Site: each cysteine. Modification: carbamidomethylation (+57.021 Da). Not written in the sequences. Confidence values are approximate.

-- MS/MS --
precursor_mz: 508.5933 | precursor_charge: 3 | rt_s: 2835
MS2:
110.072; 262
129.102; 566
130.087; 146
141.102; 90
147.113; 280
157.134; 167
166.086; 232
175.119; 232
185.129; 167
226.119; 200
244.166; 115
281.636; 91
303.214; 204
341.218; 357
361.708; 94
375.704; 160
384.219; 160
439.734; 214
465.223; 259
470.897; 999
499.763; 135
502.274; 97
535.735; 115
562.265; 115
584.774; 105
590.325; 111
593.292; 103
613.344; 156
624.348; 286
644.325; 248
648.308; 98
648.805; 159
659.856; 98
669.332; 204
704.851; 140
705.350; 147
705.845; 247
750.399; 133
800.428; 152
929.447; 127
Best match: no peptide assigned
Precursor neutral mass: 1522.758 Da

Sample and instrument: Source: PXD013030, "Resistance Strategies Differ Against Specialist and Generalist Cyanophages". Sample conditions: organism: Synechococcus; treatment: cyanophage infection. Digestion enzyme: trypsin. Mass spectrometer: Q Exactive. Fragmentation method: HCD.